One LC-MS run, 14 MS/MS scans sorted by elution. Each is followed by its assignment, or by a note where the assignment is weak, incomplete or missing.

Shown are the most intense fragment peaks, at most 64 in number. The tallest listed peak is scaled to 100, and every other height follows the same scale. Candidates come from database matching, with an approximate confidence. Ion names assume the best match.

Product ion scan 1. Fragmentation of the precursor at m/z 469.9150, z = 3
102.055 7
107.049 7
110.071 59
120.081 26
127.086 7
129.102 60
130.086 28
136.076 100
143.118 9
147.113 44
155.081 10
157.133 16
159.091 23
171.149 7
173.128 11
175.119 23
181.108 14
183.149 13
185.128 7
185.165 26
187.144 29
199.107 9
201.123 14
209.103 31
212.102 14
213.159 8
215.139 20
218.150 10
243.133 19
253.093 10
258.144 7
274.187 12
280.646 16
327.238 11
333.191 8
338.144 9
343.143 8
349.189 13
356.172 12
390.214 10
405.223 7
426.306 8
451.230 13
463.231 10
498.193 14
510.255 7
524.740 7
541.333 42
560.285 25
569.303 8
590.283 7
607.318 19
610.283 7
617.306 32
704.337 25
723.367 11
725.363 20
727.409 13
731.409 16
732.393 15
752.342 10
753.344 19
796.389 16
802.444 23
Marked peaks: 147.113 is y1 +K; 218.150 is y2 +A; 349.189 is y3 +M; 463.231 is y4 +N; 560.285 is y5 +P; 280.646 is y5^2; 617.306 is y6 +G; 704.337 is y7 +S; 327.238 is b3 +KVV; 426.306 is b4 +V; 541.333 is b5 +D; 129.102 is y1-H2O; 130.086 is y1-NH3; 201.123 is y2-NH3; 343.143 is int PNM; 136.076 is imm(Y)
Top candidate: KVVVDYSGPNMAK
Est. probability: 99%
Modified residues: none; Elemental formula: C62H102N16O19S; Mass error: +0.3 ppm

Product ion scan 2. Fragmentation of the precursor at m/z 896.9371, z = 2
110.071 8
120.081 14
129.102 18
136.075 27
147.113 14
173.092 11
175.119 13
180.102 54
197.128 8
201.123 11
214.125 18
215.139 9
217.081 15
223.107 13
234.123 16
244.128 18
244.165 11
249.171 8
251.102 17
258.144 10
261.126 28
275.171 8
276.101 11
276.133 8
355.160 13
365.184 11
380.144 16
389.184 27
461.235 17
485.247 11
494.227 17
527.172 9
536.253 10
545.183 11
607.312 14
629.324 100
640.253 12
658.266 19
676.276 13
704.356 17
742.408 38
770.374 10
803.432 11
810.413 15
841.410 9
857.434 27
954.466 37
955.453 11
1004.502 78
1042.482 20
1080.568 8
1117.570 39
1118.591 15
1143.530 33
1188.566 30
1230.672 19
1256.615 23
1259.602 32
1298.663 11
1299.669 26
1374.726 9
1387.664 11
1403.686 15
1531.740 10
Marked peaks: 147.113 is y1 +K; 365.184 is y3 +SM; 494.227 is y4 +E; 607.312 is y5 +I; 770.374 is y6 +Y; 841.410 is y7 +A; 955.453 is y8 +N; 1042.482 is y9 +S; 1143.530 is y10 +T; 1256.615 is y11 +L; 1403.686 is y12 +F; 1531.740 is y13 +Q; 261.126 is b2 +LM[+15.9949]; 389.184 is b3 +Q; 536.253 is b4 +F; 129.102 is y1-H2O; 197.128 is b2-CH4SO; 120.081 is imm(F); 136.075 is imm(Y)
Top candidate: LM[+15.9949]QFLTSNAYIESMK isolated at M+1
Est. probability: 99%
Modified residues: oxidation on M2; Elemental formula: C79H126N18O25S2

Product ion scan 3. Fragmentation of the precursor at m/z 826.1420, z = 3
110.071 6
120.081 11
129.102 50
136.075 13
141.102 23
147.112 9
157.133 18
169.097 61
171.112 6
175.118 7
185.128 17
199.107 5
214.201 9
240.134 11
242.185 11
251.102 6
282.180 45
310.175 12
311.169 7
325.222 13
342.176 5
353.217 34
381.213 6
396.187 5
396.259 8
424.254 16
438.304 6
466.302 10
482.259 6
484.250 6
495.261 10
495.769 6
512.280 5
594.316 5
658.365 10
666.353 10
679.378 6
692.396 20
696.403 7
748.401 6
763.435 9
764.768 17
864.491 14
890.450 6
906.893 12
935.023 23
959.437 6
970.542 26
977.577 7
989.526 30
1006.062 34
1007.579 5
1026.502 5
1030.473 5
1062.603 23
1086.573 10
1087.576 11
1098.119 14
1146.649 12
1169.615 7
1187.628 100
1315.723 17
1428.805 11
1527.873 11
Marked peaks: none
Top candidate: no reliable match

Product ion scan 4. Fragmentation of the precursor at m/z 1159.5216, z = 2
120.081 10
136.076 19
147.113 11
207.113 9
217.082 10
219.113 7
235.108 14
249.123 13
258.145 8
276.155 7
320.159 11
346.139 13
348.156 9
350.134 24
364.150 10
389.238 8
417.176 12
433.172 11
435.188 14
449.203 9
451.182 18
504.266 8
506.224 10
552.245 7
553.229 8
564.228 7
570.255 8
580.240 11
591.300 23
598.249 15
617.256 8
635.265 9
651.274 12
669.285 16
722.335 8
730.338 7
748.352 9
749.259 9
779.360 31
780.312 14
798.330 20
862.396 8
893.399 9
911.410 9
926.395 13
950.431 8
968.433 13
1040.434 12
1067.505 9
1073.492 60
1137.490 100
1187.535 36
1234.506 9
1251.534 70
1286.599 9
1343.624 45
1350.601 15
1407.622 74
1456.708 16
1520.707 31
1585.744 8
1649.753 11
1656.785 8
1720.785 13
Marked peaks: 147.113 is y1 +K; 276.155 is y2 +E; 389.238 is y3 +L; 504.266 is y4 +D; 591.300 is y5 +S; 722.335 is y6 +M; 779.360 is y7 +G; 926.395 is y8 +M[+15.9949]; 1040.434 is y9 +N; 1137.490 is y10 +P; 1251.534 is y11 +N; 1350.601 is y12 +V; 1407.622 is y13 +G; 1520.707 is y14 +L; 1720.785 is y16 +T[+27.9949]A; 235.108 is b2 +YA; 350.134 is b3 +D; 451.182 is b4 +T; 598.249 is b5 +F; 798.330 is b7 +T[+27.9949]A; 911.410 is b8 +L; 968.433 is b9 +G; 1067.505 is b10 +V; 258.145 is y2-H2O; 862.396 is y8-CH4SO; 1073.492 is y10-CH4SO; 1187.535 is y11-CH4SO; 1234.506 is y11-NH3; 1286.599 is y12-CH4SO; 1343.624 is y13-CH4SO; 1456.708 is y14-CH4SO; 1656.785 is y16-CH4SO; 433.172 is b4-H2O; 580.240 is b5-H2O; 780.312 is b7-H2O; 893.399 is b8-H2O; 950.431 is b9-H2O; 207.113 is a2; 570.255 is a5; 217.082 is int DT; 249.123 is int TF; 346.139 is int DTF-H2O; 348.156 is int FT[+27.9949]A; 364.150 is int DTF; 435.188 is int ADTF; 449.203 is int TFT[+27.9949]A; 120.081 is imm(F); 136.076 is imm(Y)
Top candidate: YADTFT[+27.9949]ALGVNPNM[+15.9949]GMSDLEK
Est. probability: 45%
Alternative assignments: YADTFAT[+27.9949]LGVNPNM[+15.9949]GMSDLEK - 40%

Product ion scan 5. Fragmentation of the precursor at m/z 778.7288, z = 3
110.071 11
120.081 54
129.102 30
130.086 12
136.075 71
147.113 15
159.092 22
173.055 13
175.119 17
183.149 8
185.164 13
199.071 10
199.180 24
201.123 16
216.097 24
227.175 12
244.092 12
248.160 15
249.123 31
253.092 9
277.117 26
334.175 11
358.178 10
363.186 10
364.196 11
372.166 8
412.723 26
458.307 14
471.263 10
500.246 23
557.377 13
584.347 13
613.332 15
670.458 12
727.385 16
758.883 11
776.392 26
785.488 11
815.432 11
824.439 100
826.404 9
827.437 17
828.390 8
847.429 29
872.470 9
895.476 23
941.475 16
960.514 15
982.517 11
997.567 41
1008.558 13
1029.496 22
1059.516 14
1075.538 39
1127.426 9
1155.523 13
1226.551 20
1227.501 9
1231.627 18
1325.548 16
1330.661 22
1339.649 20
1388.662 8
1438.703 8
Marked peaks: 175.119 is y1 +R; 458.307 is y4 +VAL; 557.377 is y5 +V; 670.458 is y6 +L; 785.488 is y7 +D; 997.567 is y9 +PD; 1388.662 is y12 +DM[+15.9949]E; 758.883 is y13^2 +K; 815.432 is y14^2 +L; 173.055 is b2 +N[+0.9840]G; 244.092 is b3 +A; 216.097 is a3; 334.175 is int GYL; 136.075 is imm(Y)
Top candidate: N[+0.9840]GAQGYLLKDM[+15.9949]EPDDLVVALR
Est. probability: 90%
Modified residues: deamidation on N1 and oxidation on M11; Elemental formula: C101H164N26O35S; Mass error: +3.1 ppm

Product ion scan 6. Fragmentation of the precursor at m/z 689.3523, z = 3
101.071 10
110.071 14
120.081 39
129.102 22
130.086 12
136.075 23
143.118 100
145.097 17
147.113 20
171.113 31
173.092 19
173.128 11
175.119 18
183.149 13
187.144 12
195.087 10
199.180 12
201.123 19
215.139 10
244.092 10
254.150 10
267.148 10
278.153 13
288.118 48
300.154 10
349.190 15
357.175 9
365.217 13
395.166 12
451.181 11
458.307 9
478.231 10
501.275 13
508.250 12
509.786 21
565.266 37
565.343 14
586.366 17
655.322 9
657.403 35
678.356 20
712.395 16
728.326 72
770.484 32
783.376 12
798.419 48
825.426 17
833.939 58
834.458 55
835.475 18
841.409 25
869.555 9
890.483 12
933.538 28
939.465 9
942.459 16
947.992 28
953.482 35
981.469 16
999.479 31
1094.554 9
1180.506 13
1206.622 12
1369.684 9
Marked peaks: 147.113 is y1 +K; 278.153 is y2 +M; 349.190 is y3 +A; 478.231 is y4 +E; 728.326 is y6 +YS; 841.409 is y7 +I; 942.459 is y8 +T; 999.479 is y9 +G; 171.113 is b2 +GI; 300.154 is b3 +E; 565.266 is b6 +AGH; 678.356 is b7 +I; 825.426 is b8 +F; 953.482 is b9 +Q; 129.102 is y1-H2O; 130.086 is y1-NH3; 981.469 is y9-H2O; 1094.554 is y10-H2O; 1369.684 is y12-H2O; 939.465 is y17-NH3^2; 1206.622 is b12-H2O; 143.118 is a2; 187.144 is int TI-CO; 195.087 is int GH; 215.139 is int TI; 288.118 is int SEA; 395.166 is int EAGH; 451.181 is int YSEA; 101.071 is imm(Q); 110.071 is imm(H); 120.081 is imm(F); 136.075 is imm(Y)
Top candidate: GIEAGHIFQLGTIYSEAMK isolated at M+1
Est. probability: 99%
Modified residues: none; Elemental formula: C93H145N23O28S

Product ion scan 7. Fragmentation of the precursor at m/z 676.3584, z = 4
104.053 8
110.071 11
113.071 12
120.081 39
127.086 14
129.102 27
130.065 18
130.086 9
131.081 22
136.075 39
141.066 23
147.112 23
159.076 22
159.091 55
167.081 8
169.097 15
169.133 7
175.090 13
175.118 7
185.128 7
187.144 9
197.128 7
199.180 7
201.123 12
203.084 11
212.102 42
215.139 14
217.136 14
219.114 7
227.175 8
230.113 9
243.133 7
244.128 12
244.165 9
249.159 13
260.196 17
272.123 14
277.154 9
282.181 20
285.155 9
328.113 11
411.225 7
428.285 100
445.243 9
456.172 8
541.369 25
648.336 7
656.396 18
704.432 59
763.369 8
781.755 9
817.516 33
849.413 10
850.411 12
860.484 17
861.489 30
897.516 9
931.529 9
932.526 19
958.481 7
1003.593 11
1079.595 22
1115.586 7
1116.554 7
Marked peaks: 147.112 is y1 +K; 260.196 is y2 +L; 428.285 is y4 +PA; 541.369 is y5 +L; 704.432 is y6 +Y; 817.516 is y7 +L; 1003.593 is y8 +W; 129.102 is y1-H2O; 130.086 is y1-NH3; 169.097 is int PA; 185.128 is int AL; 187.144 is int LT-CO; 197.128 is int LT-H2O; 215.139 is int LT; 249.159 is int LY-CO; 277.154 is int LY; 282.181 is int LPA; 328.113 is int PDD; 445.243 is int YLPA; 456.172 is int PDDQ; 104.053 is imm(M); 110.071 is imm(H); 120.081 is imm(F); 136.075 is imm(Y); 159.091 is imm(W)
Top candidate: TKMLTFSHGLKPDDQWLYLPALK
Est. probability: 90%
Modified residues: none; Elemental formula: C127H196N30O33S; Mass error: -9.5 ppm

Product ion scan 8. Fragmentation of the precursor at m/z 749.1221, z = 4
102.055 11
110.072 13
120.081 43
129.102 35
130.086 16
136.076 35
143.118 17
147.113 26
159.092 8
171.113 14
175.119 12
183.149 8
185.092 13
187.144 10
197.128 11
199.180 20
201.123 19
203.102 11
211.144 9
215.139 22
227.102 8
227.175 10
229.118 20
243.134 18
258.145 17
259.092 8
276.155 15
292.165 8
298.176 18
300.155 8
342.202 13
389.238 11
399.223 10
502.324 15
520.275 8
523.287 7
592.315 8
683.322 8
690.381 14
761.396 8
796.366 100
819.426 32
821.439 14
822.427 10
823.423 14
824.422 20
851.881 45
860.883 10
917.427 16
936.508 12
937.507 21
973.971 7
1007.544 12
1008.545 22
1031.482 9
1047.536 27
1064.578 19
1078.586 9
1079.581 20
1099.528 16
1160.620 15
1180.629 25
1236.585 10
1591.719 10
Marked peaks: none
Top candidate: none found

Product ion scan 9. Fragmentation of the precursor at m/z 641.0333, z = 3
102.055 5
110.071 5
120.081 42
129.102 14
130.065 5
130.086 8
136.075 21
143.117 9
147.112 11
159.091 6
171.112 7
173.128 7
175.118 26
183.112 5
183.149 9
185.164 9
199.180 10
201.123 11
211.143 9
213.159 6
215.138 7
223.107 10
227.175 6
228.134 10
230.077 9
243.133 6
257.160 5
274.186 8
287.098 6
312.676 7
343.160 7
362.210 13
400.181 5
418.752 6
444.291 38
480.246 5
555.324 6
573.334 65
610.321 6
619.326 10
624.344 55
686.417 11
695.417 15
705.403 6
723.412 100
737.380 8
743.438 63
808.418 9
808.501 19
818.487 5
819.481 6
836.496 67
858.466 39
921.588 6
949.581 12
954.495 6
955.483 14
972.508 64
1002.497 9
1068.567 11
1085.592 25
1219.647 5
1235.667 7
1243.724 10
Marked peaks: 147.112 is y1 +K; 624.344 is y5; 312.676 is y5^2; 723.412 is y6 +V; 362.210 is y6^2; 836.496 is y7 +L; 418.752 is y7^2; 949.581 is y8 +L; 972.508 is b11; 1085.592 is b12 +L; 129.102 is y1-H2O; 130.086 is y1-NH3; 705.403 is y6-H2O; 818.487 is y7-H2O; 143.117 is int GL-CO; 171.112 is int GL; 173.128 is int LS-CO; 183.112 is int LS-H2O; 185.164 is int LV-CO; 199.180 is int LL-CO; 201.123 is int LS; 213.159 is int LV; 227.175 is int LL; 228.134 is int GLG; 120.081 is imm(F)
Top candidate: ALSGLGMVVGSLLVSRFSK
Est. probability: 75%

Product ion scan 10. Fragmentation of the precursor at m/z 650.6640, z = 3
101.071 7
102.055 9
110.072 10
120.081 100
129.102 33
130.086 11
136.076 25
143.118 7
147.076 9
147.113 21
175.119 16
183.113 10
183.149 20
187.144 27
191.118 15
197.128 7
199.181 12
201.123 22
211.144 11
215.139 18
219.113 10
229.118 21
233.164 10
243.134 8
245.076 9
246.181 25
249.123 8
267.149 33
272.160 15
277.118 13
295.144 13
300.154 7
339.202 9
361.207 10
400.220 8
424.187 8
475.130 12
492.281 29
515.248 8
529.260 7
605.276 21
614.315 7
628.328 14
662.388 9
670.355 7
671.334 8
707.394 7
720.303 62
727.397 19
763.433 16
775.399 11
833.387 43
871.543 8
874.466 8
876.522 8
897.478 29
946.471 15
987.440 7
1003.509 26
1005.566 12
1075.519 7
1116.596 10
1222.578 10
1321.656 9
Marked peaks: 147.113 is y1 +K; 246.181 is y2 +V; 361.207 is y3 +D; 605.276 is y5 +ED; 720.303 is y6 +D; 833.387 is y7 +L; 946.471 is y8 +L; 1075.519 is y9 +E; 1222.578 is y10 +F; 1321.656 is y11 +V; 229.118 is b2 +ID; 529.260 is b5 +GDK; 628.328 is b6 +V; 727.397 is b7 +V; 874.466 is b8 +F; 1003.509 is b9 +E; 1116.596 is b10 +L; 129.102 is y1-H2O; 130.086 is y1-NH3; 201.123 is a2; 215.139 is int EL-CO; 243.134 is int EL; 245.076 is int DE; 249.123 is int FE-CO; 277.118 is int FE; 400.220 is int GDKV; 475.130 is int DEDD; 102.055 is imm(E); 120.081 is imm(F)
Top candidate: IDGDKVVFELLDEDDVK isolated at M+1
Est. probability: 99%
Modified residues: none; Elemental formula: C86H137N19O32

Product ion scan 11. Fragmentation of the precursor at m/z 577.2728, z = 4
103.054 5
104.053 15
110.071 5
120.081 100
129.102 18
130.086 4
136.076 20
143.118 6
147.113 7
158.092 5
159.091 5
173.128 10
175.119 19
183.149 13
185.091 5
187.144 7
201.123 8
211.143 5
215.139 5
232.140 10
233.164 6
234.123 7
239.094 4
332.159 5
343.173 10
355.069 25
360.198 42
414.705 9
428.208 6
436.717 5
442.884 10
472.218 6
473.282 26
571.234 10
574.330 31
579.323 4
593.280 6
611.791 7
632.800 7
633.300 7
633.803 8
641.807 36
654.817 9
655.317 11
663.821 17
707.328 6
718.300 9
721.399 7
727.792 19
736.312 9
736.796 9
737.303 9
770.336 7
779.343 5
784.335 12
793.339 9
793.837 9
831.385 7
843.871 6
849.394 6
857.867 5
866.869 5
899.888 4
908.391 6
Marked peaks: 175.119 is y1 +R; 232.140 is y2 +G; 360.198 is y3 +Q; 473.282 is y4 +I; 574.330 is y5 +T; 721.399 is y6 +F; 663.821 is y11^2; 736.312 is b6; 849.394 is b7 +L; 736.796 is b12^2; 793.339 is b13^2 +I; 866.869 is b14^2 +F; 158.092 is y1-NH3; 343.173 is y3-NH3; 654.817 is y11-H2O^2; 571.234 is b5-H2O; 718.300 is b6-H2O; 831.385 is b7-H2O; 727.792 is b12-H2O^2; 784.335 is b13-H2O^2; 857.867 is b14-H2O^2; 908.391 is b15-H2O^2; 183.149 is int PI-CO; 187.144 is int TI-CO; 211.143 is int PI; 215.139 is int TI; 104.053 is imm(M); 120.081 is imm(F); 655.317 is y11-H2O^2 iso1; 737.303 is b12^2 iso1; 793.837 is b13^2 iso1
Top candidate: ETDKDFLMPIEDIFTIQGR and a calcium ion in place of two protons (+37.947 Da), position not fixed by the fragments
Est. probability: 90%

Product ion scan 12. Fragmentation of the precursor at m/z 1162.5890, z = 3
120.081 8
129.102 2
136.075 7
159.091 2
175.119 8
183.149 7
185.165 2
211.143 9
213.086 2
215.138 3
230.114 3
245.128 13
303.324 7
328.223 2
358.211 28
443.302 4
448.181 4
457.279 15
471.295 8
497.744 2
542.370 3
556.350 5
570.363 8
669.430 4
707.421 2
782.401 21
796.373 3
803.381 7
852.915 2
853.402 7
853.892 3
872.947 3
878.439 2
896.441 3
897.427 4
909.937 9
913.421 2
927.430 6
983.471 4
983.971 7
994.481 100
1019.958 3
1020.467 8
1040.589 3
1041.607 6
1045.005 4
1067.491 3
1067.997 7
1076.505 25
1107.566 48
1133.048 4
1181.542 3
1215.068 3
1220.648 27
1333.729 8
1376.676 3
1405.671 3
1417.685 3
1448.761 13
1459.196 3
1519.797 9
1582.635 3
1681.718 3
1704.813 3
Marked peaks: 175.119 is y1 +R; 782.401 is y6; 897.427 is y7 +D; 994.481 is y8 +P; 497.744 is y8^2; 1107.566 is y9 +I; 1220.648 is y10 +I; 1333.729 is y11 +L; 1448.761 is y12 +D; 211.143 is b2 +IP; 358.211 is b3 +F; 471.295 is b4 +I; 570.363 is b5 +V; 669.430 is b6 +V; 1076.505 is b19^2; 1133.048 is b20^2 +L; 1067.491 is b19-H2O^2; 1067.997 is b19-NH3^2; 183.149 is a2; 443.302 is a4; 542.370 is a5; 213.086 is int PD; 245.128 is int PF; 457.279 is int PFIV; 556.350 is int PFIVV; 120.081 is imm(F); 136.075 is imm(Y)
Top candidate: IPFIVVSDAYHSEMVNFSDLIIPDTTYLER isolated at M+1
Est. probability: 90%
Modified residues: none; Elemental formula: C160H242N36O49S

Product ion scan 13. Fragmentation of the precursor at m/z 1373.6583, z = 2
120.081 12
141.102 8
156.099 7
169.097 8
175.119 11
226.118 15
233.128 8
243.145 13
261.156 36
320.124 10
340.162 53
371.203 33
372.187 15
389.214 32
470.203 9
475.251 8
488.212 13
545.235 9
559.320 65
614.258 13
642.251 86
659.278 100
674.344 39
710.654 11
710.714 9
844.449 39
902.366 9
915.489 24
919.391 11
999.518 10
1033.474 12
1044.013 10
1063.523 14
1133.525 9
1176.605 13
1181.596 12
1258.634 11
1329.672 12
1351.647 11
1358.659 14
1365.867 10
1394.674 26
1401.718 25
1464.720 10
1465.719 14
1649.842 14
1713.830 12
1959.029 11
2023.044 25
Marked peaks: 261.156 is y2 +NK; 1063.523 is y10; 1176.605 is y11 +L; 1394.674 is y13 +AF; 1465.719 is y14 +A; 1713.830 is y16 +TF; 1044.013 is y19^2 +PYL; 320.124 is b3 +FGD; 488.212 is b5 +PA; 545.235 is b6 +G; 659.278 is b7 +N; 919.391 is b9 +PY; 1133.525 is b11 +LT; 1351.647 is b13 +FA; 243.145 is y2-H2O; 372.187 is y3-H2O; 1649.842 is y16-CH4SO; 2023.044 is y19-CH4SO; 470.203 is b5-H2O; 642.251 is b7-NH3; 902.366 is b9-NH3; 141.102 is int PA-CO; 169.097 is int PA; 226.118 is int PAG; 340.162 is int PAGN; 475.251 is int PYLT; 120.081 is imm(F)
Top candidate: FGDPAGNPYLTFAAFLM[+15.9949]AGLDGIENK isolated at M+1
Est. probability: 85%
Modified residues: oxidation on M17; Elemental formula: C126H185N29O38S

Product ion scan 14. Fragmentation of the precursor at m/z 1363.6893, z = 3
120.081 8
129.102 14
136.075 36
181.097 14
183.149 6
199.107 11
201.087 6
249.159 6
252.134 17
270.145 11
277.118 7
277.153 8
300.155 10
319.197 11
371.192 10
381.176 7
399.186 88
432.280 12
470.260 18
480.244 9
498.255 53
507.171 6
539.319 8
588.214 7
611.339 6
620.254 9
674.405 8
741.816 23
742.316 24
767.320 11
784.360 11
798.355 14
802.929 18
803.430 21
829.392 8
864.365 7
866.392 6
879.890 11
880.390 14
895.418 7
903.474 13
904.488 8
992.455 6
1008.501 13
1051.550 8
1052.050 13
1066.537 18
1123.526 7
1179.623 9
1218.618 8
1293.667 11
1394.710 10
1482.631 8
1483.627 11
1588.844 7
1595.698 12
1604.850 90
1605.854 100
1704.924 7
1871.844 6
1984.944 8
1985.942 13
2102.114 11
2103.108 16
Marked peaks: 319.197 is y3 +TAK; 432.280 is y4 +L; 674.405 is y6 +EI; 903.474 is y8 +ND; 1066.537 is y9 +Y; 1179.623 is y10 +L; 1293.667 is y11 +N; 1394.710 is y12 +T; 1604.850 is y14 +PL; 802.929 is y14^2; 2102.114 is y19; 1051.550 is y19^2; 277.118 is b2 +FE; 507.171 is b4 +DD; 620.254 is b5 +L; 767.320 is b6 +F; 895.418 is b7 +K; 1008.501 is b8 +I; 1123.526 is b9 +D; 1482.631 is b12 +DED; 741.816 is b12^2; 1595.698 is b13 +L; 798.355 is b13^2; 879.890 is b14^2 +Y; 1871.844 is b15 +L; 1984.944 is b16 +I; 129.102 is y1-H2O; 181.097 is int PT-H2O; 199.107 is int PT; 201.087 is int AE; 249.159 is int LY-CO; 252.134 is int PTA-H2O; 270.145 is int PTA; 277.153 is int LY; 300.155 is int AEV; 399.186 is int PTAE; 498.255 is int PTAEV; 539.319 is int PLTNL; 120.081 is imm(F); 136.075 is imm(Y); 742.316 is b12^2 iso1; 803.430 is y14^2 iso1; 880.390 is b14^2 iso1; 1052.050 is y19^2 iso1; 1483.627 is b12 iso1; 1605.854 is y14 iso1; 1985.942 is b16 iso1; 2103.108 is y19 iso1
Top candidate: FEDDLFKIDDEDLYLIPTAEVPLTNLYNDEILTAK isolated at M+3
Est. probability: 99%
Modified residues: none; Elemental formula: C187H285N39O63

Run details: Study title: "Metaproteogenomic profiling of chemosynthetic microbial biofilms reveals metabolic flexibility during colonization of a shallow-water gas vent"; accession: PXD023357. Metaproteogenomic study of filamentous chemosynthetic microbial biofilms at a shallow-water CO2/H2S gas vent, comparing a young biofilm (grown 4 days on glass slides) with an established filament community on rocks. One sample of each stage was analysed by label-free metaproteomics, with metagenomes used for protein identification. The digest was prepared with trypsin.